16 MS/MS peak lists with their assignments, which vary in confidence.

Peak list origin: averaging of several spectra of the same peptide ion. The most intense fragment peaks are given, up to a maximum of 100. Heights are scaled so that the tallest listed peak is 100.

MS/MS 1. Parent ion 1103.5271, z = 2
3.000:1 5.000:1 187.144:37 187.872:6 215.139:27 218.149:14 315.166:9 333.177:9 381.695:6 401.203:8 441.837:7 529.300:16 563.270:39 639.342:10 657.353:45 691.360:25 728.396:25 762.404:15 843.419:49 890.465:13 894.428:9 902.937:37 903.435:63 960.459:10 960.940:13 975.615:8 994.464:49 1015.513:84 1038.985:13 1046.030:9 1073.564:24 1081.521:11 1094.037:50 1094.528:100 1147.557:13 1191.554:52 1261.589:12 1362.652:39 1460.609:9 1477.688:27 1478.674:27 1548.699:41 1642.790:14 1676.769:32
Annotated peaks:
y2	218.149
y3	333.177
y5	563.270
y6	691.360
y7	762.404
y8	890.465
y10	1147.557
y13	1478.674
y16²⁺	903.435
y17²⁺	960.940
b2	215.139
b4	401.203
b5	529.300
b6	657.353
b7	728.396
b8	843.419
y3-H2O	315.166
y16-H2O²⁺	894.428
b6-H2O	639.342
a2	187.144
p-H2O²⁺	1094.528
Candidate: TIADKQADTN(+0.98)QEQAKTEDAK (firm)
Chemical formula: C89H148N26O39 | Cleavages seen: 14 of 19 | Order not shown by the fragments: T1-I2, T9-N10, Q11-E12, T16-E17, A19-K20

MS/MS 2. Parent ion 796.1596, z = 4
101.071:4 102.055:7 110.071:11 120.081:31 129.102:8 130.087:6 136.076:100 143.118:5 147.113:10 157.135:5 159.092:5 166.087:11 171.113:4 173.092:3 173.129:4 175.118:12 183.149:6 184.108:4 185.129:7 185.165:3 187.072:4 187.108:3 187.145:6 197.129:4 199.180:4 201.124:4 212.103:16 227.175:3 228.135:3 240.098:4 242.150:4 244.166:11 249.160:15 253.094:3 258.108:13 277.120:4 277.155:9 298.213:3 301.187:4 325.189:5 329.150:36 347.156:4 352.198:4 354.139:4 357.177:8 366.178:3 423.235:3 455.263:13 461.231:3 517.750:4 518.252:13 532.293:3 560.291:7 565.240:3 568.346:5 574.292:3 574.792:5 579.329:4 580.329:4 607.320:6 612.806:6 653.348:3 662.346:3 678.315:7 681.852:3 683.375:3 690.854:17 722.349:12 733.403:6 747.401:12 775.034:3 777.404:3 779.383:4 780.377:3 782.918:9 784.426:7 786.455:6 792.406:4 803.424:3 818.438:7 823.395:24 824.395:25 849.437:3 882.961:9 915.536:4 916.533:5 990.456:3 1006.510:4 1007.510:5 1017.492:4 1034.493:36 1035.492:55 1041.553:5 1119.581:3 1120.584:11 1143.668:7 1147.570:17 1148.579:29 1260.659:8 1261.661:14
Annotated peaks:
y1	147.113
y2	244.166
b3	352.198
b4	423.235
b5	560.291
b11²⁺	612.806
b12²⁺	662.346
b13²⁺	690.854
b14²⁺	747.401
b15²⁺	782.918
b16²⁺	818.438
b17²⁺	882.961
y1-H2O	129.102
y1-NH3	130.087
y22-NH3²⁺	1147.570
b2-H2O	197.129
b10-H2O	1119.581
b12-H2O²⁺	653.348
b13-H2O²⁺	681.852
a2	187.145
a5	532.293
internal GLA	242.150
internal HES	354.139
imm(E)	102.055
imm(H)	110.071
imm(F)	120.081
Candidate: TIHAHPTLHESVGLAAEVFEGSITDLPN(+0.98)PK (good)
Chemical formula: C142H221N37O46 | Cleavages seen: 12 of 29 | Order not shown by the fragments: T1-H3, P6-S11, V18-N28

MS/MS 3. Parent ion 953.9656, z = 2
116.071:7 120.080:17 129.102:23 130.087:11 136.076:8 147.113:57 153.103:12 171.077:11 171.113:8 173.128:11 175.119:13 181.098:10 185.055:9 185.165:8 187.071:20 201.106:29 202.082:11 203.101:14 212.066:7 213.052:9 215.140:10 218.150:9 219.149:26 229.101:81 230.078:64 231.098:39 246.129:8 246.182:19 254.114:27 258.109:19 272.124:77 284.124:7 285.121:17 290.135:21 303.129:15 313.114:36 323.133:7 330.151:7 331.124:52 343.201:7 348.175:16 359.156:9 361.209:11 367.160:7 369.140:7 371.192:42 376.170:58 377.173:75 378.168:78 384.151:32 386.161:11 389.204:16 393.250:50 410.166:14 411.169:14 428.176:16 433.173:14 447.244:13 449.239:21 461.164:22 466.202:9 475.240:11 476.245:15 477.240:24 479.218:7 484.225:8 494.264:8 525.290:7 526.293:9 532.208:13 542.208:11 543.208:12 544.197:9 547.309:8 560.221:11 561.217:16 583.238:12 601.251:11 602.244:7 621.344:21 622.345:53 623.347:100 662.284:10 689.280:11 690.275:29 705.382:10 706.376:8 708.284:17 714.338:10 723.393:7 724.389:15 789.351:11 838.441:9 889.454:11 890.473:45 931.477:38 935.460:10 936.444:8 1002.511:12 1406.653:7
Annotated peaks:
y1	147.113
y2	218.150
y5	547.309
y7	705.382
y9	931.477
y10	1002.511
b3	290.135
b4	389.204
y1-H2O	129.102
y1-NH3	130.087
b2-H2O	171.077
b3-H2O	272.124
b4-H2O	371.192
a4	361.209
y7 M+1	706.376
Candidate: TSTVISN(+0.98)NSAPEGTSEIAK (tentative); TSTVISNN(+0.98)SAPEGTSEIAK (tentative)
Same sequence; the site is what is uncertain.

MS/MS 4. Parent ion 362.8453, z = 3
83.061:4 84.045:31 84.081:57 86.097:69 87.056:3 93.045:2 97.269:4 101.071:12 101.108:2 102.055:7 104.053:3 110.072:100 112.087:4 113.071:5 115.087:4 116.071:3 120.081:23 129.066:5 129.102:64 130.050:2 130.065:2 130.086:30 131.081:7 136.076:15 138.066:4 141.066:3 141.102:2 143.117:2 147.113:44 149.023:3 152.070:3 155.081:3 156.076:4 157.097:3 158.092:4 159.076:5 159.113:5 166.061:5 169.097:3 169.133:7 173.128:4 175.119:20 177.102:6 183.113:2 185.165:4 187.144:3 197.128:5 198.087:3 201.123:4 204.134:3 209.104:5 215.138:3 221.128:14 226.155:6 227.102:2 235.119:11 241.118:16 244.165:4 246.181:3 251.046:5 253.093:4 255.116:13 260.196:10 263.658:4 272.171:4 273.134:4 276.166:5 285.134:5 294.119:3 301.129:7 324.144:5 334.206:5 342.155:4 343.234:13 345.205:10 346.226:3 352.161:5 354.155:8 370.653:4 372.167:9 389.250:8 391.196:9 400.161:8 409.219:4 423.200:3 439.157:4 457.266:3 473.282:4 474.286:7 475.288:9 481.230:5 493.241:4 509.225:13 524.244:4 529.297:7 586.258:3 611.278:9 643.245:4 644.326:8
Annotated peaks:
y1	147.113
y2	246.181
y3	343.234
y5	529.297
y6	644.326
y7²⁺	391.196
y9²⁺	493.241
b2	159.076
y1-H2O	129.102
y1-NH3	130.086
b2-H2O	141.066
a2	131.081
internal GFH	342.155
internal FHN(+0.98)	400.161
internal HN(+0.98)GE	439.157
imm(E-H2O)	84.045
imm(K-NH3)	84.081
imm(K)	101.108
imm(E)	102.055
imm(H)	110.072
imm(F)	120.081
Candidate: TGFHN(+0.98)GEPVK (firm)
Chemical formula: C48H71N13O16 | Cleavages seen: 8 of 9 | Order not shown by the fragments: G6-E7

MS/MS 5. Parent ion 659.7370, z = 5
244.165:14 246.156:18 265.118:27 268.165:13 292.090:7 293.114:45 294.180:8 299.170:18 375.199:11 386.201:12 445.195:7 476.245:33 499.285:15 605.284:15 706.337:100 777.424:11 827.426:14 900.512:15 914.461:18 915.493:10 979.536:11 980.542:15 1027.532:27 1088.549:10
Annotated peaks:
y2	246.156
y3	375.199
y4	476.245
y5	605.284
y6	706.337
b4	386.201
b5	499.285
internal NAL	299.170
internal DSLE	445.195
Candidate: TVNALEVELQAQHNLRDSLENTLTETEAR (good)
Chemical formula: C137H228N42O52 | Cleavages seen: 7 of 28 | Order not shown by the fragments: T1-A4, E6-L23, A28-R29

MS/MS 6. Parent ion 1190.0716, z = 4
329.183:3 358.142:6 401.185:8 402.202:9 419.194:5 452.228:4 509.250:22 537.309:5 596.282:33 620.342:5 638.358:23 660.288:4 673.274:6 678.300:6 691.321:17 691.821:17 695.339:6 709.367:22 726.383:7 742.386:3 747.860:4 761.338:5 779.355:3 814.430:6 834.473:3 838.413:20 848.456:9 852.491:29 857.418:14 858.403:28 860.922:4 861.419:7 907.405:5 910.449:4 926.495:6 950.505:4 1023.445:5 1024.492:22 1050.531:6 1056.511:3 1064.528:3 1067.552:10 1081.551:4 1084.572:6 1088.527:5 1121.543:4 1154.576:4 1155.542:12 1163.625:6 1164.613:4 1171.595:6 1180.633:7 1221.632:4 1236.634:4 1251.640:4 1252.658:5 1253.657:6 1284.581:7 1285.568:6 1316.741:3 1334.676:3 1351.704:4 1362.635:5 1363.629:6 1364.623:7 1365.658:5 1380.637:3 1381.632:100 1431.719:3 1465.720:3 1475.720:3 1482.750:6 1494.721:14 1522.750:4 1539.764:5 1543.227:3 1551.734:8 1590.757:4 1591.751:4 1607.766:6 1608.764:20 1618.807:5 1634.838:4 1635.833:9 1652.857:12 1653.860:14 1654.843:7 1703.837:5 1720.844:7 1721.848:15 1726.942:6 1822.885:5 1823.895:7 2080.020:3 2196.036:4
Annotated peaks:
y3	452.228
y4	509.250
y5	596.282
y6	709.367
y7	838.413
y8	1024.492
y9	1155.542
y10	1284.581
y11	1381.632
y11²⁺	691.321
y12	1494.721
y12²⁺	747.860
y13	1608.764
y14	1721.848
y14²⁺	861.419
y15	1822.885
y18	2080.020
b4	402.202
b7	726.383
b10	1067.552
b11	1180.633
y11-H2O	1363.629
y11-NH3	1364.623
y13-H2O	1590.757
y13-NH3	1591.751
y14-H2O	1703.837
y19-H2O²⁺	1088.527
b10-NH3	1050.531
b11-NH3	1163.625
internal TLN	329.183
internal PEM	358.142
internal TQNG	401.185
internal PYGT	419.194
internal PEMWE	673.274
y11²⁺ M+1	691.821
b11-NH3 M+1	1164.613
y10 M+1	1285.568
y15 M+1	1823.895
Candidate: SSINPNLNNILGSM(+15.99)GLPYGTM(+15.99)GATQNGSLTLNLPEMWEISGYNR (good)
Chemical formula: C204H322N56O69S3 | Cleavages seen: 18 of 43 | Order not shown by the fragments: S1-N4, P5-L7, N8-I10, G12-N26, G27-L29, Y42-R44

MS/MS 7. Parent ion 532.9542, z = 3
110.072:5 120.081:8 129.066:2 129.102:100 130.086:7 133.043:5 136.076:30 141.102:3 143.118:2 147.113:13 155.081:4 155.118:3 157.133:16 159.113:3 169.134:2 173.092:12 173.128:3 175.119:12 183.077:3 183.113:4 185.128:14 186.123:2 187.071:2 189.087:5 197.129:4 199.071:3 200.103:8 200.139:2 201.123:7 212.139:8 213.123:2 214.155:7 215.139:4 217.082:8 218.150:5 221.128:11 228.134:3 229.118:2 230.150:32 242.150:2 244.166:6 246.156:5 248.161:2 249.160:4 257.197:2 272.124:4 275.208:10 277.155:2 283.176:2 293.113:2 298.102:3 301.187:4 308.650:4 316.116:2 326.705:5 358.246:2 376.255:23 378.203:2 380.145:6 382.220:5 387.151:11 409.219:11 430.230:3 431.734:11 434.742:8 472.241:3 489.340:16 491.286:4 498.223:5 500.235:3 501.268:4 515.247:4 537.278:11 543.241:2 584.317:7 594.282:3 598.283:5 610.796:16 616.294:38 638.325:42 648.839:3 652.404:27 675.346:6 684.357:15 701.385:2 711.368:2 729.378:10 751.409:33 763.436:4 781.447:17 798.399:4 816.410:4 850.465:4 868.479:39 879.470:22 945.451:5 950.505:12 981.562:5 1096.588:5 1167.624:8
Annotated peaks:
y1	147.113
y2	275.208
y3	376.255
y4	489.340
y5	652.404
y5²⁺	326.705
y6	781.447
y7	868.479
y7²⁺	434.742
y8	981.562
y8²⁺	491.286
y9	1096.588
y10	1167.624
y10²⁺	584.317
y11²⁺	648.839
y12²⁺	684.357
b2	230.150
b3	301.187
b4	430.230
b5	501.268
b6	616.294
b6²⁺	308.650
b7	729.378
b8	816.410
b9	945.451
y1-H2O	129.102
y1-NH3	130.086
y2-H2O	257.197
y3-H2O	358.246
y6-H2O	763.436
y6-H2O²⁺	382.220
y7-H2O	850.465
y12-H2O²⁺	675.346
b2-H2O	212.139
b2-NH3	213.123
b3-H2O	283.176
b6-H2O	598.283
b7-H2O	711.368
b8-H2O	798.399
a7	701.385
internal IS-CO	173.128
internal IS-H2O	183.113
internal AD	187.071
internal SE-CO	189.087
internal IT-H2O	197.129
internal SE-H2O	199.071
internal KA	200.139
internal IS	201.123
internal IT	215.139
internal SE	217.082
internal DI	229.118
internal YI-CO	249.160
internal AEA	272.124
internal YI	277.155
internal EY	293.113
internal EAD-H2O	298.102
internal EAD	316.116
internal YIT	378.203
internal SEY	380.145
internal AEAD	387.151
imm(Y)	136.076
Candidate: TKAEADISEYITKK (firm)
Chemical formula: C70H117N17O25 | Cleavages seen: 12 of 13 | Order not shown by the fragments: T1-K2

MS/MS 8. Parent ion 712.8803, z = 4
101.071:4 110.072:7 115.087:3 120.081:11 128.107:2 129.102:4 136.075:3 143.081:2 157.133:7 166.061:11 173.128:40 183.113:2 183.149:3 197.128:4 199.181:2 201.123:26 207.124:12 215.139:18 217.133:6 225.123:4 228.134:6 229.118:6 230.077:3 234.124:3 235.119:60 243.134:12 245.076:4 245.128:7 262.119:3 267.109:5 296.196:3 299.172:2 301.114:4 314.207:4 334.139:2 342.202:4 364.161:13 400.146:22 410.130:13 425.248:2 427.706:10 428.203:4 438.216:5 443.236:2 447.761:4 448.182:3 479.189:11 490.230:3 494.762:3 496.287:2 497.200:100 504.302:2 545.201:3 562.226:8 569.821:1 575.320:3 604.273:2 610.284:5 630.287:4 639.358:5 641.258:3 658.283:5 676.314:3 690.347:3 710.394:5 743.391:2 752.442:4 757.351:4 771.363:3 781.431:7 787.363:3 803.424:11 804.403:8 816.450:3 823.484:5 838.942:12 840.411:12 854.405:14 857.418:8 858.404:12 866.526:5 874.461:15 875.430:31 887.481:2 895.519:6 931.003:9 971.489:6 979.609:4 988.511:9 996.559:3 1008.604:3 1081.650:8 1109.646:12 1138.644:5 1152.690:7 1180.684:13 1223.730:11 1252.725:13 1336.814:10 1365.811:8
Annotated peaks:
y3	400.146
y4	497.200
y5	610.284
y6	757.351
y7	854.405
y7²⁺	427.706
y14²⁺	803.424
y15²⁺	838.942
y16²⁺	874.461
y17²⁺	931.003
b2	201.123
b3	314.207
b5	575.320
b6	690.347
b8	875.430
b9	988.511
y2-H2O	245.076
y4-H2O	479.189
b2-H2O	183.113
b3-H2O	296.196
b7-NH3	787.363
b8-H2O	857.418
b8-NH3	858.404
b9-NH3	971.489
a2	173.128
internal AA-CO	115.087
internal AA	143.081
internal PH-CO	207.124
internal PF-CO	217.133
internal IN	228.134
internal DN	230.077
internal NF-CO	234.124
internal PH	235.119
internal PF	245.128
internal NF	262.119
internal HE	267.109
internal NAI	299.172
internal DNA	301.114
internal PHE	364.161
internal FDNA	448.182
internal INFD	490.230
imm(Q)	101.071
imm(H)	110.072
imm(F)	120.081
y7²⁺ M+1	428.203
Candidate: TVINFDNAIIAAGSRPIQLPFIPHED (firm)
Chemical formula: C130H202N34O38 | Cleavages seen: 14 of 25 | Order not shown by the fragments: T1-V2, N4-F5, N7-A8, G13-L19, H24-D26

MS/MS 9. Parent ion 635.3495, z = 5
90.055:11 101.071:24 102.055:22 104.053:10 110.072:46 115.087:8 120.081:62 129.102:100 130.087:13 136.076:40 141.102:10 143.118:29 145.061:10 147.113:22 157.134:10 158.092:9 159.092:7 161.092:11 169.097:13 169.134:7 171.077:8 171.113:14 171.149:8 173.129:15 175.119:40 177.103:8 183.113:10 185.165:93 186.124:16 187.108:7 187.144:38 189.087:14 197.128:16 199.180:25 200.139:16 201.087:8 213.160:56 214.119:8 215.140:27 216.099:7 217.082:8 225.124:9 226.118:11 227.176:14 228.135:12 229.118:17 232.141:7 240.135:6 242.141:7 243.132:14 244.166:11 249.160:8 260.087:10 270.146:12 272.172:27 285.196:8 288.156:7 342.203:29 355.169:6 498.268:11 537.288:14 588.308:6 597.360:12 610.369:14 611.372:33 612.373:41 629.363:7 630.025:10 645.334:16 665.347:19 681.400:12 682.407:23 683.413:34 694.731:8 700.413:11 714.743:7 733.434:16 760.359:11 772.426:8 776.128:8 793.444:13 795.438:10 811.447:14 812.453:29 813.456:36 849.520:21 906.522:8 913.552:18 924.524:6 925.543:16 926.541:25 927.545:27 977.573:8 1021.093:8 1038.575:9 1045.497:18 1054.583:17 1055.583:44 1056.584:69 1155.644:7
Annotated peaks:
y1	175.119
y2	272.172
y4	537.288
y5	665.347
y6	793.444
y7	906.522
y15²⁺	849.520
y16²⁺	913.552
y17²⁺	977.573
y18²⁺	1021.093
y19³⁺	714.743
b2	189.087
b3	288.156
b8	772.426
y1-NH3	158.092
b2-H2O	171.077
b3-H2O	270.146
a2	161.092
imm(Q)	101.071
imm(H)	110.072
Candidate: TSVVNASISGDTSQQGLARLPALLKQHQPR (good)
Chemical formula: C135H230N44O44 | Cleavages seen: 14 of 29 | Order not shown by the fragments: T1-S2, V4-I8, S9-D11, G16-L23, H27-Q28

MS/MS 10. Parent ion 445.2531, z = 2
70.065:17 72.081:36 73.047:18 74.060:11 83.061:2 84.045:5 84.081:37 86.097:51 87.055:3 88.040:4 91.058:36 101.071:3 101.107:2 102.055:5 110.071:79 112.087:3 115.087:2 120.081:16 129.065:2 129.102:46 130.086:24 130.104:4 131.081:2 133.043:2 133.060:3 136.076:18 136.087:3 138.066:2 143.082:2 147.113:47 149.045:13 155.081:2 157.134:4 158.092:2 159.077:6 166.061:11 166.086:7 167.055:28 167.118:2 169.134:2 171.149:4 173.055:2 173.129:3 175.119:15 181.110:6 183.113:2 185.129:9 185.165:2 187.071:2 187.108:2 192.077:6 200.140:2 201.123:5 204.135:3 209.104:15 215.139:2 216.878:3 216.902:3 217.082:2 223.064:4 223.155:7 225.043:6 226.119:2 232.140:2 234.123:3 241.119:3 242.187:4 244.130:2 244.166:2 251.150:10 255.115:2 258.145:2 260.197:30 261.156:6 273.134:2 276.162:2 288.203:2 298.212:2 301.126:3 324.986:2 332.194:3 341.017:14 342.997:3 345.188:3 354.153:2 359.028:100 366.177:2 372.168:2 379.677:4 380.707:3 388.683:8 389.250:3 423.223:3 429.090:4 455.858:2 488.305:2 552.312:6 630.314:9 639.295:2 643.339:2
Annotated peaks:
y1	147.113
y2	260.197
y4	488.305
b2	159.077
b5²⁺	258.145
b6	630.314
y1-H2O	129.102
y1-NH3	130.086
y2-H2O	242.187
a1	74.060
a2	131.081
imm(K-NH3)	84.081
imm(L/I)	86.097
imm(D)	88.040
imm(K)	101.107
y1-H2O M+1	130.104
Candidate: TGDKLDIK (firm)
Chemical formula: C38H68N10O14 | Cleavages seen: 5 of 7 | Order not shown by the fragments: T1-G2, D3-K4

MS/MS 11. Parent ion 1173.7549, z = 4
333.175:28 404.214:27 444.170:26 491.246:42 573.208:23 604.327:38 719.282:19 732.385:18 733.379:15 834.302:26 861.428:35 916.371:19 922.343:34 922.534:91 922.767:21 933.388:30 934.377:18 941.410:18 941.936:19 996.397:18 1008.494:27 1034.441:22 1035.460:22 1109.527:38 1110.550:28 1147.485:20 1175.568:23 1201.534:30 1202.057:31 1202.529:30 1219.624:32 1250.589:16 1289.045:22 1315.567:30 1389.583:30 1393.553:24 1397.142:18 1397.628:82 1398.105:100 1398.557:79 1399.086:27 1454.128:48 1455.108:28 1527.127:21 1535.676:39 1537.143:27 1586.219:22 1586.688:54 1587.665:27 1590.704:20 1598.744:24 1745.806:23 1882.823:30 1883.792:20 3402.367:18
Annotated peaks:
y3	333.175
y4	404.214
y5	491.246
y6	604.327
y7	732.385
y8	861.428
y9	1008.494
y10	1109.527
y14	1598.744
y15	1745.806
y16	1882.823
y16²⁺	941.936
y20²⁺	1201.534
y23²⁺	1397.628
y24²⁺	1454.128
y25²⁺	1535.676
y26²⁺	1586.219
b8	719.282
b9	834.302
b10	933.388
b12	1147.485
y25-NH3²⁺	1527.127
b5-H2O	444.170
b6-H2O	573.208
y7 M+1	733.379
b10 M+1	934.377
Candidate: STDSAEGADVVDM(+15.99)NLTYLYNDGEFWHFMN(+0.98)NETFEQLSADAK (tentative); STDSAEGADVVDM(+15.99)NLTYLYNDGEFWHFMNN(+0.98)ETFEQLSADAK (speculative)
Same sequence; the site is what is uncertain.

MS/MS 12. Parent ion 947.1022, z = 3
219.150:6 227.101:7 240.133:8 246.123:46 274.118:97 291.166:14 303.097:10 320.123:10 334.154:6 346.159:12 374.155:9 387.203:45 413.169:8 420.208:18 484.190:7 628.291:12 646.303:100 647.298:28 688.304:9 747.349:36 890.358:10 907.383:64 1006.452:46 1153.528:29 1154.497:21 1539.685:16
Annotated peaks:
y3	291.166
y4	420.208
y6	646.303
y7	747.349
y8	907.383
y9	1006.452
y10	1153.528
b2	274.118
b3	387.203
y6-H2O	628.291
y8-NH3	890.358
a2	246.123
internal PE	227.101
internal GDF	320.123
internal PEEG	413.169
y6 M+1	647.298
Candidate: SWLVDYFKQAEGDFFVC(+57.02)TPEEGSK (good)
Chemical formula: C130H183N29O41S | Cleavages seen: 9 of 23 | Order not shown by the fragments: S1-W2, V4-F14, P19-E20, G22-K24

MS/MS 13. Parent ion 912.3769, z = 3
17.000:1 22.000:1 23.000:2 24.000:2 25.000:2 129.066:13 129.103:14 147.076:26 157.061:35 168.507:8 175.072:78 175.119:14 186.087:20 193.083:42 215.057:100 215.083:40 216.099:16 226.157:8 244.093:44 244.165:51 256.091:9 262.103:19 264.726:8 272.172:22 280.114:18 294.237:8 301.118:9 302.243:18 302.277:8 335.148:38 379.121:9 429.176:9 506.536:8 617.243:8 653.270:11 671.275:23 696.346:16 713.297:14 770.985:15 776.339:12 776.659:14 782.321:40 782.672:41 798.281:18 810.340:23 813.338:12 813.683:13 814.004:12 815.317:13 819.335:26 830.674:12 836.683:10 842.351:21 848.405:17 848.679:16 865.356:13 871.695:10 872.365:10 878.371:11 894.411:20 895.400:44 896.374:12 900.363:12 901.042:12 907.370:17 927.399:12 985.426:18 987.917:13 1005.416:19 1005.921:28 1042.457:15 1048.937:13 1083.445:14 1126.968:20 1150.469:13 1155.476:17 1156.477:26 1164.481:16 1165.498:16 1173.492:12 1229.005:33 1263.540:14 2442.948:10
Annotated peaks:
y2	193.083
y3	280.114
y24²⁺	1165.498
b2	175.072
b3	262.103
b7	671.275
b9	815.317
b11	985.426
b12	1042.457
b21²⁺	1005.416
b22²⁺	1048.937
b25²⁺	1164.481
y24-H2O²⁺	1156.477
y26-NH3²⁺	1229.005
b2-H2O	157.061
b3-H2O	244.093
b7-H2O	653.270
b23-H2O²⁺	1083.445
b24-H2O²⁺	1126.968
b25-H2O²⁺	1155.476
a2	147.076
b21²⁺ M+1	1005.921
Candidate: SSSSGQHGSGLGESSGFGHHESSSGQSSS (good)
Chemical formula: C106H159N37O49 | Cleavages seen: 12 of 28 | Order not shown by the fragments: S4-G5, Q6-H7, G8-S9, G10-L11, E13-E21, S23-G25

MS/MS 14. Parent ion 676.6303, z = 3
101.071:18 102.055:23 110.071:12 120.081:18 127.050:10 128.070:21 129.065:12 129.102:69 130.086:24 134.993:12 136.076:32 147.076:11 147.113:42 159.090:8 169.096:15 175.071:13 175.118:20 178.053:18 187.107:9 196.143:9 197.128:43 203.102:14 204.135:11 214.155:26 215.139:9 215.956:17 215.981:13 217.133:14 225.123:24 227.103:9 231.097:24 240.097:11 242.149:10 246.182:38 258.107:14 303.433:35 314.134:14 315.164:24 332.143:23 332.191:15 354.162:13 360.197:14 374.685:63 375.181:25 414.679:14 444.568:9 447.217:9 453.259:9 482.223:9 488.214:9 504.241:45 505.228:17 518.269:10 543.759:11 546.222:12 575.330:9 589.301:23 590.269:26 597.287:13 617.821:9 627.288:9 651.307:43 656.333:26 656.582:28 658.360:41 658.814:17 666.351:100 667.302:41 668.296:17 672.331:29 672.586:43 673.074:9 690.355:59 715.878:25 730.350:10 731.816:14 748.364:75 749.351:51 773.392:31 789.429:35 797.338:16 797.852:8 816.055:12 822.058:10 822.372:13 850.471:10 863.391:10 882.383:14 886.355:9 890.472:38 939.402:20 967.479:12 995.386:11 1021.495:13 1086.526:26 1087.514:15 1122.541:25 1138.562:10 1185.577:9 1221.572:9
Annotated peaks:
y1	147.113
y2	204.135
y3	332.191
y4	447.217
y5	504.241
y6	651.307
y7	748.364
y7²⁺	374.685
y8	863.391
b2	175.071
b9	995.386
y1-H2O	129.102
y1-NH3	130.086
y2-NH3	187.107
y3-NH3	315.164
y7-H2O	730.350
b3-H2O	258.107
b10-NH3²⁺	546.222
a2	147.076
imm(Q)	101.071
imm(H)	110.071
imm(F)	120.081
imm(Y)	136.076
y7²⁺ M+1	375.181
Candidate: SSTQYHGSM(+15.99)LGN(+0.98)PFGDQGK (firm)
Chemical formula: C85H126N24O32S | Cleavages seen: 10 of 18 | Order not shown by the fragments: T3-M9, L10-G11

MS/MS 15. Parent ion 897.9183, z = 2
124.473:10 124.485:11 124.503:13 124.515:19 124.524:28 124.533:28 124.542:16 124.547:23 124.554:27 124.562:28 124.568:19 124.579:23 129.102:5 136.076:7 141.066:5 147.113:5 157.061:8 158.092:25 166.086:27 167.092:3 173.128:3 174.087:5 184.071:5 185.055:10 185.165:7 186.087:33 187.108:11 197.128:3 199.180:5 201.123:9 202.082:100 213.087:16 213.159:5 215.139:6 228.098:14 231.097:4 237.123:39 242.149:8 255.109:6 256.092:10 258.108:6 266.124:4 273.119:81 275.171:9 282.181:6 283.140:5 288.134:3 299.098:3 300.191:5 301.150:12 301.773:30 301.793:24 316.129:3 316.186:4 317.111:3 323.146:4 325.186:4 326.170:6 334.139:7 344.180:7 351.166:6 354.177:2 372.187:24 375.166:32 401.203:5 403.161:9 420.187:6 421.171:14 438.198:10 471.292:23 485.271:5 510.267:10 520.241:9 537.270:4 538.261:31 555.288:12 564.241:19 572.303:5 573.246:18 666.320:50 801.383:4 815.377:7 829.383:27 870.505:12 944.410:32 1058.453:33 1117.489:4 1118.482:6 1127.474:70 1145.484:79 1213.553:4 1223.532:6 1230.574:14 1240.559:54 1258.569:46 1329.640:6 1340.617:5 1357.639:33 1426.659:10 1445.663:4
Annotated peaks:
y1	166.086
y2	237.123
y3	351.166
y4	438.198
y5	537.270
b2	231.097
b3	344.180
b4	401.203
b5	538.261
b6	666.320
b7	829.383
b8	944.410
b9	1058.453
b10	1145.484
b10²⁺	573.246
b11	1258.569
b12	1357.639
b15²⁺	815.377
y3-NH3	334.139
y4-H2O	420.187
y4-NH3	421.171
b2-H2O	213.087
b3-H2O	326.170
b10-H2O	1127.474
b10-H2O²⁺	564.241
b11-H2O	1240.559
b12-NH3	1340.617
b13-H2O	1426.659
a3	316.186
a5	510.267
a7	801.383
a10	1117.489
a11	1230.574
a12	1329.640
internal NA-CO	158.092
internal SL-CO	173.128
internal NS-CO	174.087
internal NS-H2O	184.071
internal LV-CO	185.165
internal NA	186.087
internal VS	187.108
internal TL-H2O	197.128
internal SL	201.123
internal NS	202.082
internal LV	213.159
internal TL	215.139
internal SNA-H2O	255.109
internal HQ	266.124
internal SNA	273.119
internal SLV-H2O	282.181
internal VSN-H2O	283.140
internal DNS-H2O	299.098
internal SLV	300.191
internal VSN	301.150
internal DNS	317.111
internal GHQ	323.146
internal VSNA	372.187
imm(Y)	136.076
y1 M+1	167.092
Candidate: (+42.01)-STLGHQYDNSLVSNAF (firm)
Chemical formula: C78H115N21O28 | Cleavages seen: 14 of 15 | Order not shown by the fragments: S1-T2

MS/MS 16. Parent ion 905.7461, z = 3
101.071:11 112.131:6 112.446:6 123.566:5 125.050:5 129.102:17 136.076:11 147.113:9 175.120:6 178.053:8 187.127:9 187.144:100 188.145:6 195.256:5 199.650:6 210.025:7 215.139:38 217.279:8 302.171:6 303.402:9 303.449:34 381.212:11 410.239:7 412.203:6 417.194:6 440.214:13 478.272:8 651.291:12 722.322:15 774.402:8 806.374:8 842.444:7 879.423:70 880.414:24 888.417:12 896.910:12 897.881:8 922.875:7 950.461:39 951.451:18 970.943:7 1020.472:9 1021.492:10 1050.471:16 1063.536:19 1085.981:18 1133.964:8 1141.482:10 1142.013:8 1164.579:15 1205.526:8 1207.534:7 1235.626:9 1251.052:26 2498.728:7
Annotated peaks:
y1	147.113
y3	381.212
y8	879.423
y8²⁺	440.214
y9	950.461
y10	1063.536
y11	1164.579
y12	1235.626
y19²⁺	1050.471
y20²⁺	1085.981
y22²⁺	1207.534
y23²⁺	1251.052
b2	215.139
b3	302.171
b4	417.194
y1-H2O	129.102
a2	187.144
imm(Q)	101.071
imm(Y)	136.076
a2 M+1	188.145
y8 M+1	880.414
y9 M+1	951.451
Candidate: TLSDQAC(+57.02)QDMDSKATIAPANSEYAK (firm)
Chemical formula: C111H179N31O44S2 | Cleavages seen: 12 of 24 | Order not shown by the fragments: T1-L2, C7-K13, P18-E22, Y23-A24

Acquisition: Material from Escherichia coli was analysed. Fragmentation by HCD.